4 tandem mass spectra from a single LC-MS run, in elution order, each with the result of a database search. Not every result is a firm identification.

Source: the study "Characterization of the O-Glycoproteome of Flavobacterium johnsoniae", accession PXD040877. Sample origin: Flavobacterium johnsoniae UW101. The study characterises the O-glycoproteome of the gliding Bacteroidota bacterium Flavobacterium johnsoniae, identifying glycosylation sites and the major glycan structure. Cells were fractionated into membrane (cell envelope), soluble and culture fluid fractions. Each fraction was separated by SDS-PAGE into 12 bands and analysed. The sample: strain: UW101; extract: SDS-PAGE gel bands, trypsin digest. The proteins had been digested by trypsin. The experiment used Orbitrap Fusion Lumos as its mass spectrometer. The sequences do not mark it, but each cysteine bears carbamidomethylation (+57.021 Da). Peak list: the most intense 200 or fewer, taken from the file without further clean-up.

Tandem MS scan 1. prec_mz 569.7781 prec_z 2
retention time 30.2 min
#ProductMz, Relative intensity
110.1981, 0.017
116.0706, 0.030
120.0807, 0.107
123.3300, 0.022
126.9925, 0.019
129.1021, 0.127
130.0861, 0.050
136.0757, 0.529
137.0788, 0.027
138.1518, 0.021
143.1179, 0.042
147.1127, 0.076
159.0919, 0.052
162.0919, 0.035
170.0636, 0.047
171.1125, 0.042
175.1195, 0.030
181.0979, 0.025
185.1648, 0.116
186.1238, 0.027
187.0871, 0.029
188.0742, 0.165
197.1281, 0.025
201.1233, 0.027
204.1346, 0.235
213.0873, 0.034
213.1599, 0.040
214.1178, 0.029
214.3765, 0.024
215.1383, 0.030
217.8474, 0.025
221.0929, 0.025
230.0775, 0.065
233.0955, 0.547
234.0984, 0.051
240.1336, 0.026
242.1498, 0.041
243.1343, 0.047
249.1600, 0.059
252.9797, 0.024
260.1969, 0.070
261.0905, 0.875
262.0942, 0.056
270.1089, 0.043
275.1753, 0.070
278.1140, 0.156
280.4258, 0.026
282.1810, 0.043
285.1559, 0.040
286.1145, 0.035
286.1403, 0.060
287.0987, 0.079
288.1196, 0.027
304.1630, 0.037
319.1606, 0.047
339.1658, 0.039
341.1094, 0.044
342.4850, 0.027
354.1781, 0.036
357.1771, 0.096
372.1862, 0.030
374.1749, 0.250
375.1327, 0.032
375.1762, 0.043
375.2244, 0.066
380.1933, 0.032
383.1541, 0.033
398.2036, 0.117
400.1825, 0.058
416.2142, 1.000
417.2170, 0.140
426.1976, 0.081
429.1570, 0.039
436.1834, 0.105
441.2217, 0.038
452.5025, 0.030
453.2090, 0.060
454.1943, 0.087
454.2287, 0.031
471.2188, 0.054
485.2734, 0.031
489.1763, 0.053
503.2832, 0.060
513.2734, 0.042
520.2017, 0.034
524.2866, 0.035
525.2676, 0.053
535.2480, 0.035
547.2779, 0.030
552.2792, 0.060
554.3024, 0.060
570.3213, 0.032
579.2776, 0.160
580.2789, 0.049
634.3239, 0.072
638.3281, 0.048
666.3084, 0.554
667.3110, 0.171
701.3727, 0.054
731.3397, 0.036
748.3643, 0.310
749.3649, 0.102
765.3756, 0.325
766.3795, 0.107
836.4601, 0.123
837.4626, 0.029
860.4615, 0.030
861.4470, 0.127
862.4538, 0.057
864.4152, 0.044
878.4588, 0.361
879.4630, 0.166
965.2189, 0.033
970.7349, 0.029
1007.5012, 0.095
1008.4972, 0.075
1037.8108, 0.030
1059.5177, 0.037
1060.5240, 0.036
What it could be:
#1 MELVSYPN[+0.9840]GK [high]
Backbone bonds with an ion: 9 of 9 | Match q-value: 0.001
Fragment ions: 147.1127 [y1], 204.1346 [y2], 319.1606 [y3], 416.2142 [y4], 579.2776 [y5], 666.3084 [y6], 765.3756 [y7], 878.4588 [y8], 1007.5012 [y9], 261.0905 [b2], 374.1749 [b3], 129.1021 [y1-H2O], 130.0861 [y1-NH3], 186.1238 [y2-H2O], 398.2036 [y4-H2O], 233.0955 [a2], 185.1648 [internal LV-CO], 213.0873 [internal PN[+0.9840]], 213.1599 [internal LV], 215.1383 [internal EL-CO], 243.1343 [internal EL], 270.1089 [internal PN[+0.9840]G], 136.0757 [immonium Y], 137.0788 [immonium Y+i], 234.0984 [a2+i], 262.0942 [b2+i], 375.1762 [b3+i], 417.2170 [y4+i], 580.2789 [y5+i], 667.3110 [y6+i], 766.3795 [y7+i], 879.4630 [y8+i], 1008.4972 [y9+i]

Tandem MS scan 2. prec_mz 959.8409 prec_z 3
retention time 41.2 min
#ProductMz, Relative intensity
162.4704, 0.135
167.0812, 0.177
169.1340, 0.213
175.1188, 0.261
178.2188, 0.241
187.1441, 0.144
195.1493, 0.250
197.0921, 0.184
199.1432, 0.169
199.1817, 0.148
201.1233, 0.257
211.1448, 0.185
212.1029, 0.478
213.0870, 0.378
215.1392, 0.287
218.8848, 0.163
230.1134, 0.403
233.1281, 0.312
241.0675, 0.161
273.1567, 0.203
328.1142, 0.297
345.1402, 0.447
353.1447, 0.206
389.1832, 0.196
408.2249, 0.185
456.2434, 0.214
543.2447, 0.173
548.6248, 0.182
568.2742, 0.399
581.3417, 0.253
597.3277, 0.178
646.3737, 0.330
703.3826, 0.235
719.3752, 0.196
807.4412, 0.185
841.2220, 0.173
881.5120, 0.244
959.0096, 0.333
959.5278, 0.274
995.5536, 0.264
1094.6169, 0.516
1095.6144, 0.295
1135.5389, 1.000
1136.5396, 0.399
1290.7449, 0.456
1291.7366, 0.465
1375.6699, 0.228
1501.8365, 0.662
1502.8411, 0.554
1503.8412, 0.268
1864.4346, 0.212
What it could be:
#1 TQDPTGIEGLSLYPNPVVNGKVYISSK as its M+1 isotope [fairly high]
Backbone bonds with an ion: 9 of 26 | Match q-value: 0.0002
Fragment ions: 597.3277 [y5], 881.5120 [y8], 995.5536 [y9], 1094.6169 [y10], 1290.7449 [y12], 1501.8365 [y14], 230.1134 [b2], 345.1402 [b3], 543.2447 [b5], 1375.6699 [b13], 212.1029 [b2-H2O], 213.0870 [b2-NH3], 328.1142 [b3-NH3], 408.2249 [internal PNPV], 1095.6144 [y10+i], 1502.8411 [y14+i], 1503.8412 [y14+2i]

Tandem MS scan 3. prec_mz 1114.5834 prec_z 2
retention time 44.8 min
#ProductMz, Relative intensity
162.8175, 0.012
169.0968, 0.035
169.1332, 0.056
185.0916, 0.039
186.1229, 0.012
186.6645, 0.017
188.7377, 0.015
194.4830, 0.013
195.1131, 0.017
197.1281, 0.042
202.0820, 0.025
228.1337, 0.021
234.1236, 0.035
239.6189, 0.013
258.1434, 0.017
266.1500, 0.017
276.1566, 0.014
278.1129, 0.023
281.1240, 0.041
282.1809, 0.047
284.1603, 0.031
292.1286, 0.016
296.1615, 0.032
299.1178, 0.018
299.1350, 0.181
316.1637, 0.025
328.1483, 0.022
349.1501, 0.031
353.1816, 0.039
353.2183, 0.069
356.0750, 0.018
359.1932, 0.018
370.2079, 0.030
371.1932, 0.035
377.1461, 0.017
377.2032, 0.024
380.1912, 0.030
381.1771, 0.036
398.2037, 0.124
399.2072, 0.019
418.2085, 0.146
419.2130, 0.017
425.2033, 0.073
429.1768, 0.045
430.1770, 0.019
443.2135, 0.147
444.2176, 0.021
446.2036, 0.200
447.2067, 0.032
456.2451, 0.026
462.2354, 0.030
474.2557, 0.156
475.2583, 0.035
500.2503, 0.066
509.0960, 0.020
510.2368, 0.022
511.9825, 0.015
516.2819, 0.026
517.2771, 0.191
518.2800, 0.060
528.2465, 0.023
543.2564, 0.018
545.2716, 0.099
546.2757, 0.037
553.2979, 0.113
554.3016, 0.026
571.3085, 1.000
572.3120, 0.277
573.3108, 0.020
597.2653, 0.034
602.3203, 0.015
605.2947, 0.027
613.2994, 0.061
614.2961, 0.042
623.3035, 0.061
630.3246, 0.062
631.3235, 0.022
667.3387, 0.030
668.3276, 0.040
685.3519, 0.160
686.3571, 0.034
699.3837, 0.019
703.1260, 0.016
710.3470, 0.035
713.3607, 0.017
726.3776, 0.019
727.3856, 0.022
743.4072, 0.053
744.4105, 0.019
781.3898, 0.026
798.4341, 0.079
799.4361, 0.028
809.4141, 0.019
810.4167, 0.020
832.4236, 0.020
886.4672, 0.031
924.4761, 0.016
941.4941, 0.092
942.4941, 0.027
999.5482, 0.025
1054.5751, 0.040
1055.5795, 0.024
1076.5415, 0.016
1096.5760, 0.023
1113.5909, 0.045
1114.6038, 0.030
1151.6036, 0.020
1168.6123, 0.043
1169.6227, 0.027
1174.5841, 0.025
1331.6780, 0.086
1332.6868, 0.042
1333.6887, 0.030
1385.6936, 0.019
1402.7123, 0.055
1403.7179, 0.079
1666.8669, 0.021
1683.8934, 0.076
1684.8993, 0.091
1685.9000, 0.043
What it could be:
#1 VPSNFPALAYNIE[+14.0157]LNPPTEK [fairly high]
Backbone bonds with an ion: 16 of 19 | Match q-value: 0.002
Fragment ions: 276.1566 [y2], 377.2032 [y3], 474.2557 [y4], 571.3085 [y5], 685.3519 [y6], 798.4341 [y7], 941.4941 [y8], 1054.5751 [y9], 1168.6123 [y10], 1331.6780 [y11], 1402.7123 [y12], 1683.8934 [y15], 197.1281 [b2], 284.1603 [b3], 398.2037 [b4], 545.2716 [b5], 713.3607 [b7], 1174.5841 [b11], 258.1434 [y2-H2O], 359.1932 [y3-H2O], 456.2451 [y4-H2O], 553.2979 [y5-H2O], 667.3387 [y6-H2O], 668.3276 [y6-NH3], 1151.6036 [y10-NH3], 1385.6936 [y12-NH3], 1666.8669 [y15-NH3], 266.1500 [b3-H2O], 380.1912 [b4-H2O], 381.1771 [b4-NH3], 528.2465 [b5-NH3], 809.4141 [b8-NH3], 169.1332 [a2], 370.2079 [a4], 517.2771 [a5], 169.0968 [internal PA], 185.0916 [internal PS], 195.1131 [internal PP], 202.0820 [internal SN], 228.1337 [internal NI], 278.1129 [internal YN], 281.1240 [internal PSN-H2O], 282.1809 [internal PAL], 296.1615 [internal PPT], 299.1350 [internal PSN], 316.1637 [internal FPA], 328.1483 [internal PTE], 349.1501 [internal SNF], 353.1816 [internal NIE[+14.0157]-H2O], 353.2183 [internal PALA], 371.1932 [internal NIE[+14.0157]], 425.2033 [internal PPTE], 446.2036 [internal PSNF], 462.2354 [internal LAYN], 516.2819 [internal PALAY], 543.2564 [internal PSNFP], 614.2961 [internal PSNFPA], 630.3246 [internal PALAYN], 399.2072 [b4+i], 447.2067 [internal PSNF+i], 475.2583 [y4+i], 518.2800 [a5+i], 546.2757 [b5+i], 554.3016 [y5-H2O+i], 572.3120 [y5+i], 573.3108 [y5+2i], 631.3235 [internal PALAYN+i], 686.3571 [y6+i], 799.4361 [y7+i], 810.4167 [b8-NH3+i], 942.4941 [y8+i], 1055.5795 [y9+i], 1169.6227 [y10+i], 1332.6868 [y11+i], 1333.6887 [y11+2i], 1403.7179 [y12+i], 1684.8993 [y15+i], 1685.9000 [y15+2i]

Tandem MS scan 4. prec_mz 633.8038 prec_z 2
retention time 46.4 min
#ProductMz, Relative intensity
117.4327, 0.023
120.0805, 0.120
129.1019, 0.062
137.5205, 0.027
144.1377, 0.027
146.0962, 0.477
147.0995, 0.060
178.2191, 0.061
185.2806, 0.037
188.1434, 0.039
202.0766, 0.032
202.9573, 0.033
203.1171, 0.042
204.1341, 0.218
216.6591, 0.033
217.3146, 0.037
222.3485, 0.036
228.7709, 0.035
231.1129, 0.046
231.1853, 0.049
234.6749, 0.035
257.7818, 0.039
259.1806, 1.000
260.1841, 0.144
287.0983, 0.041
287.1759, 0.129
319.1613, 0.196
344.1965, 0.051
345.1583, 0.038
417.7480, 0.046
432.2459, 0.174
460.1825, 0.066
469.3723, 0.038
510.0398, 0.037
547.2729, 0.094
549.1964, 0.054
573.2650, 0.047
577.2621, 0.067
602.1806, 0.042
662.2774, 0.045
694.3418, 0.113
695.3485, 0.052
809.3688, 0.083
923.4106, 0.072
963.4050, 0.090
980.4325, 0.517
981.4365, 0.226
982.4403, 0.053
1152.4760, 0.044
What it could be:
#1 [+26.0157]-LFGNDFDLDGK [low]
Fragment ions: 204.1341 [y2], 319.1613 [y3], 432.2459 [y4], 547.2729 [y5], 694.3418 [y6], 809.3688 [y7], 923.4106 [y8], 980.4325 [y9], 287.1759 [b2], 344.1965 [b3], 573.2650 [b5], 129.1019 [y1-H2O], 963.4050 [y9-NH3], 259.1806 [a2], 287.0983 [internal GND], 120.0805 [immonium F], 260.1841 [a2+i], 695.3485 [y6+i], 981.4365 [y9+i], 982.4403 [y9+2i]